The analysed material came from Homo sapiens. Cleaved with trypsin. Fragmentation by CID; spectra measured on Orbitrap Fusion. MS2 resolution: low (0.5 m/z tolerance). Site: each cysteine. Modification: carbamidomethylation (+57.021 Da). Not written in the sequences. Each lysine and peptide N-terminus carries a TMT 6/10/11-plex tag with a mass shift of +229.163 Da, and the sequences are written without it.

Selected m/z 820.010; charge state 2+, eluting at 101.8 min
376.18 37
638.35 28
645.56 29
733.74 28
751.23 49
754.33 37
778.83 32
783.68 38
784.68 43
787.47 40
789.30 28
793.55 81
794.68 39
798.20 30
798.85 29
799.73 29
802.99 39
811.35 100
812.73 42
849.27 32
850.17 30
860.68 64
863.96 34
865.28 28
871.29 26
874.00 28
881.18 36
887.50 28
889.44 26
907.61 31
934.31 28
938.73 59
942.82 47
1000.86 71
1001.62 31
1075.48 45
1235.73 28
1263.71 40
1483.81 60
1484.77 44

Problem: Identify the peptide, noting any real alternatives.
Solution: RFQINIYVK
Reliability: good, 95%
Next best: none

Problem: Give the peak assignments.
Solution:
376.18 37 y1
638.35 28 y3
645.56 29 ?
733.74 28 ?
751.23 49 y4
754.33 37 ?
778.83 32 ?
783.68 38 ?
784.68 43 ?
787.47 40 ?
789.30 28 ?
793.55 81 ?
794.68 39 ?
798.20 30 ?
798.85 29 ?
799.73 29 ?
802.99 39 ?
811.35 100 precursor-H2O(2+)
812.73 42 ?
849.27 32 ?
850.17 30 ?
860.68 64 ?
863.96 34 ?
865.28 28 y5
871.29 26 b5-NH3
874.00 28 ?
881.18 36 ?
887.50 28 ?
889.44 26 ?
907.61 31 ?
934.31 28 ?
938.73 59 ?
942.82 47 ?
1000.86 71 ?
1001.62 31 ?
1075.48 45 ?
1235.73 28 a8 or y8-H2O
1263.71 40 b8
1483.81 60 ?
1484.77 44 ?

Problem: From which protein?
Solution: Lysosome membrane protein 2 (SCARB2, Q14108), residues 382 to 390.

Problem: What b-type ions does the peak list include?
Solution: b8.